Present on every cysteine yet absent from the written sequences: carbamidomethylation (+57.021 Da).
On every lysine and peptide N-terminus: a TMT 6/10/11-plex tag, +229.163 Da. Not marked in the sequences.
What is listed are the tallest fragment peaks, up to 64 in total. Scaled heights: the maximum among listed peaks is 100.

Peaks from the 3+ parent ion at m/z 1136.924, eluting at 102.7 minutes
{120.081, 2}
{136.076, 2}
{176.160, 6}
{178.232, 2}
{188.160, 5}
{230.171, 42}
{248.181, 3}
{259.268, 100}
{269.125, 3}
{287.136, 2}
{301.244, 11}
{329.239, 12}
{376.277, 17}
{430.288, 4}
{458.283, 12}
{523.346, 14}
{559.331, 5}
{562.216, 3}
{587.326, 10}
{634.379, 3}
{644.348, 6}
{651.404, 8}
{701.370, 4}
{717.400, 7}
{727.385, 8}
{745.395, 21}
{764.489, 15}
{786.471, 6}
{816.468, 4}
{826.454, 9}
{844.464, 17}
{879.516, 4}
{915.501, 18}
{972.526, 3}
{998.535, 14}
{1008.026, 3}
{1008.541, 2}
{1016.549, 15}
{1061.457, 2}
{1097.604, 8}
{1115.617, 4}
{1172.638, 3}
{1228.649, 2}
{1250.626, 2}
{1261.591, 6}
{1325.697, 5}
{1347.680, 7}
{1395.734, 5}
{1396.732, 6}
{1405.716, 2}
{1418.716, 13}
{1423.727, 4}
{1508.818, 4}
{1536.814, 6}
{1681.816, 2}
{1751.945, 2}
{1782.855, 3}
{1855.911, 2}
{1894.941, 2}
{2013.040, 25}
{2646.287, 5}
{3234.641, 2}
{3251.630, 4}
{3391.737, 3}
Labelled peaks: 376.277 y1+, 523.346 y2+, 651.404 y3+, 764.489 y4+, 879.516 y5+, 1228.649 y8+, 1325.697 y9+, 1396.732 y10+, 1894.941 y14+, 329.239 b1+, 458.283 b2+, 587.326 b3+, 644.348 b4+, 745.395 b5+, 844.464 b6+, 915.501 b7+, 1016.549 b8+, 1115.617 b9+, 1172.638 b10+, 2013.040 b17+, 634.379 y3-NH3+, 727.385 b5-H2O+, 826.454 b6-H2O+, 998.535 b8-H2O+, 1097.604 b9-H2O+, 301.244 a1+, 430.288 a2+, 559.331 a3+, 717.400 a5+, 816.468 a6+, 269.125 int. GQT-H2O, 287.136 int. GQT, 562.216 int. PGYED, 120.081 immonium F, 136.076 immonium Y, 230.171 whole tag
ID: VEEGTVATVGQTIITFDAPGYEDLQFK + a sodium ion in place of a proton (+21.982 Da) (site open)
Match confidence: good
Competing matches: none

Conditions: The material is from Bacillus subtilis PY79. The sample: strain: PY79; material: mature spores; extract: high pH reversed-phase peptide fraction; fraction: 4. Proteolytic enzyme: trypsin. The experiment used Orbitrap Fusion as its mass spectrometer.